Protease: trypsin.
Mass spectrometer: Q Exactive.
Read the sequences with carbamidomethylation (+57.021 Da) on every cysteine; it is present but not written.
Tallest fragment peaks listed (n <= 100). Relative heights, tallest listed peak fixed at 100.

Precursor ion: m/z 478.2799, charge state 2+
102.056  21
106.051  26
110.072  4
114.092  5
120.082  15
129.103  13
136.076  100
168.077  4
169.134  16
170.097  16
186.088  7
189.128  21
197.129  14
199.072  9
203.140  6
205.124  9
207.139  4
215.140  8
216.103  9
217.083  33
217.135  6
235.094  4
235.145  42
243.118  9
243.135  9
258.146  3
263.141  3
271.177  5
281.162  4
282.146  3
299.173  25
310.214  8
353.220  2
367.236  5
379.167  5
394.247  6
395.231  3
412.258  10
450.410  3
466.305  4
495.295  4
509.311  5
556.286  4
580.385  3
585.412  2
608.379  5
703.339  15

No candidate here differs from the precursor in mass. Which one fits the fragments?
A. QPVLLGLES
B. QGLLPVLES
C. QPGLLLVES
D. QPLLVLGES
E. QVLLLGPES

Option: B; peptide: QGLLPVLES. In terms of matched b and y ions, the counts are 3 for A, 7 for B, 3 for C, 2 for D and 2 for E.

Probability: 0.99
Assignments: Imm-E at 102.06; y1 at 106.05; b2-H2O at 168.08; b2 at 186.09; y2-H2O at 217.08; y2 at 235.09; a3 at 271.18; b3-H2O at 281.16; b3-NH3 at 282.15; b3 at 299.17; int. LPV at 310.21; b4-H2O at 394.25; b4-NH3 at 395.23; b4 at 412.26; b5 at 509.31; a6 at 580.39; b6 at 608.38